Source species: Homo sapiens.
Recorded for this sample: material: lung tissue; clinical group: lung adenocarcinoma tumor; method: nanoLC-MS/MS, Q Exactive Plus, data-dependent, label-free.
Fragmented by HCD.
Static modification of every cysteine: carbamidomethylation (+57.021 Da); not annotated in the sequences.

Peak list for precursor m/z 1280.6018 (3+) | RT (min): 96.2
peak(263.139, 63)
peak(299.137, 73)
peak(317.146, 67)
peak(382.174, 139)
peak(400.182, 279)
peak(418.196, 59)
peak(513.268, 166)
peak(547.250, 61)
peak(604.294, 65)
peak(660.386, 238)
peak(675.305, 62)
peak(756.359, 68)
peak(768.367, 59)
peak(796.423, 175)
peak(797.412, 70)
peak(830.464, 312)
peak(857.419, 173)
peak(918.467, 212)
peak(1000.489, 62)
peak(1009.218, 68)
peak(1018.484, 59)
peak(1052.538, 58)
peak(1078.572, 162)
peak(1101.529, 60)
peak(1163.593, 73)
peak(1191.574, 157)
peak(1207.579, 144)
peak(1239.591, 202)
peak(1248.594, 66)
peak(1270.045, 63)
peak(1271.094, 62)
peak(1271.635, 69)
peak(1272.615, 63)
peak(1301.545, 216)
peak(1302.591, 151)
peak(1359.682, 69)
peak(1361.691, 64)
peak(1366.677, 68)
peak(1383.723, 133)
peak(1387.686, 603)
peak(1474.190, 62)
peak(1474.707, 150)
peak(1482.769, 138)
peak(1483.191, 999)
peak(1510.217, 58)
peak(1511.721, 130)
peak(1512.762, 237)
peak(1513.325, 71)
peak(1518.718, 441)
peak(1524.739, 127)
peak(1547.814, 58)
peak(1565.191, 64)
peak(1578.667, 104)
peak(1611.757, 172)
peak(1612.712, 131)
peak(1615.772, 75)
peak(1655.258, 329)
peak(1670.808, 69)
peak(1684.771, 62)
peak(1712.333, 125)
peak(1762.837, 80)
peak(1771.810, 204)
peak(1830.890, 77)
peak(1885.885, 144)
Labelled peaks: 660.386 is y5; 918.467 is y7 +EE; 1191.574 is y10 +GTD; 1387.686 is y12 +PV; 1524.739 is y13 +H; 1684.771 is y14 +C; 1771.810 is y15 +S; 1239.591 is y21^2; 1483.191 is y25^2; 1518.718 is y26^2 +A; 1611.757 is y27^2 +W; 1655.258 is y28^2 +S; 317.146 is b3 +SQT; 418.196 is b4 +T; 1272.615 is y11-H2O; 1474.190 is y25-H2O^2; 1510.217 is y26-NH3^2; 299.137 is b3-H2O; 400.182 is b4-H2O; 513.268 is b5-H2O; 857.419 is b8-H2O; 1101.529 is b10-H2O
Rank 1: SQTTISWAPFQDTSEYIISCHPVGTDEEPLQFR
Probability: 0.90
Monoisotopic mass: 3838.7785 Da; Bonds covered: 14 of 32; Source protein: Fibronectin (FN1, P02751); Location: 2208-2240; Species: Homo sapiens; Observed mass: 3838.784 Da